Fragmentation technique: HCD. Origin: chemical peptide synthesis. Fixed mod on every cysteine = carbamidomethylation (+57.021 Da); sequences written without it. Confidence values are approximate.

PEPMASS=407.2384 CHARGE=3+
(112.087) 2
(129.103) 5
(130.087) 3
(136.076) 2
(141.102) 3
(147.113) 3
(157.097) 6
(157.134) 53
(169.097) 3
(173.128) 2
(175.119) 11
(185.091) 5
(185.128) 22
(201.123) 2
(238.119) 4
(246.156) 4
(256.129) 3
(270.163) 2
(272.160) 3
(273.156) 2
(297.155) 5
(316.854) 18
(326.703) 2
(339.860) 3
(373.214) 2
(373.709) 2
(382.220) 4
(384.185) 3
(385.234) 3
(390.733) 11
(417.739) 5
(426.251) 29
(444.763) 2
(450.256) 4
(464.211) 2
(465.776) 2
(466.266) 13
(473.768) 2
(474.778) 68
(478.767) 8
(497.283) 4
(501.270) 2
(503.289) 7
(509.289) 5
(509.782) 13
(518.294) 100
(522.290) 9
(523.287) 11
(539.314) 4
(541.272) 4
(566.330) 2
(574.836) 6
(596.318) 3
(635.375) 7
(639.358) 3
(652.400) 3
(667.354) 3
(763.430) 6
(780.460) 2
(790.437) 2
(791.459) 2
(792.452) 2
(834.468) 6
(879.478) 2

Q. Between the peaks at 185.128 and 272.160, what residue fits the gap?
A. A residue mass of 87.032, that of serine (S), matches the observed gap of 87.032.

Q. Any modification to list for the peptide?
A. No, none.

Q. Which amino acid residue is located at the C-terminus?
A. That is arginine (R).

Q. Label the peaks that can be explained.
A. 175.119 y1+ | 246.156 y2+ | 539.314 y4+ | 270.163 y4++ | 652.400 y5+ | 326.703 y5++ | 780.460 y6+ | 390.733 y6++ | 426.251 y7++ | 474.778 y8++ | 316.854 y8+++ | 518.294 y9++ | 574.836 y10++ | 185.128 b2+ | 272.160 b3+ | 385.234 y3-NH3+ | 522.290 y4-NH3+ | 635.375 y5-NH3+ | 763.430 y6-NH3+ | 382.220 y6-NH3++ | 834.468 y7-NH3+ | 417.739 y7-NH3++ | 466.266 y8-NH3++ | 509.289 y9-H2O++ | 509.782 y9-NH3++ | 157.134 a2+ | 141.102 int PA-CO | 157.097 int SP-CO | 169.097 int PA | 173.128 int LS-CO | 185.091 int SP | 201.123 int LS | 238.119 int SPA-H2O | 256.129 int SPA | 297.155 int PAQ | 384.185 int SPAQ | 112.087 imm(R-NH3)

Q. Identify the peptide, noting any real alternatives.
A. ALSPAQLHRAR 0.99